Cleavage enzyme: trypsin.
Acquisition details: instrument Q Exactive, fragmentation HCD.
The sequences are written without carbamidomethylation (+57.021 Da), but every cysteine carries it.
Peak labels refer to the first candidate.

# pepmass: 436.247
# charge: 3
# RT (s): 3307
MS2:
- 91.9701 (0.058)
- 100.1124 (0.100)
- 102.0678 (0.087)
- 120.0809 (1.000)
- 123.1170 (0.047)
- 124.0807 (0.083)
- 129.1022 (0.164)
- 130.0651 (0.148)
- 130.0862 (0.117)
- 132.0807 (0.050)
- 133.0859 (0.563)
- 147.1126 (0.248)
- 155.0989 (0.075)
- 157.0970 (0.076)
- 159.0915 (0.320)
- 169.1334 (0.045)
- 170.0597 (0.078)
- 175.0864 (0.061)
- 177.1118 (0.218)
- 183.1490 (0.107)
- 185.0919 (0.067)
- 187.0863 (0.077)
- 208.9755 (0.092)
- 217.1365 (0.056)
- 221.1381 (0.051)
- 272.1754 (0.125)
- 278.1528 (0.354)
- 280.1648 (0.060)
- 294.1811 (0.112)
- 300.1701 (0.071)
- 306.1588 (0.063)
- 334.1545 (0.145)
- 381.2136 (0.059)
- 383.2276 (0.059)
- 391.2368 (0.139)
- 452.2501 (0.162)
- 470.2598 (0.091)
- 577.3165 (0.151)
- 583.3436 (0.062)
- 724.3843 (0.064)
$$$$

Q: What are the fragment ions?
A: immonium F (120.0809) | y1-18 (129.1022) | y1-17 (130.0862) | y1 (147.1126) | a2 (157.0970) | immonium W (159.0915) | b2 (185.0919) | internal WI-28 (272.1754) | y2 (278.1528) | b3-18 (280.1648) | internal WI (300.1701) | internal FW-28 (306.1588) | internal FW (334.1545) | b4-18 (381.2136) | internal PITA (383.2276) | y3 (391.2368) | b5-18 (452.2501) | b5 (470.2598) | y4 (577.3165) | b6 (583.3436) | y5 (724.3843)

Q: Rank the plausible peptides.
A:
  SPITALFWIMK: very strong

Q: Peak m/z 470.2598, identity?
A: m/z 470.2598 is identified as b5, representing the first 5 residues (SPITA), charge 1+.

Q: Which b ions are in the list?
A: b2, b5 and b6.

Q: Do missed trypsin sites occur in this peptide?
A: Missed sites: 0.

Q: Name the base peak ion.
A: Ion immonium F is the peak at m/z 120.0809: the immonium ion of phenylalanine.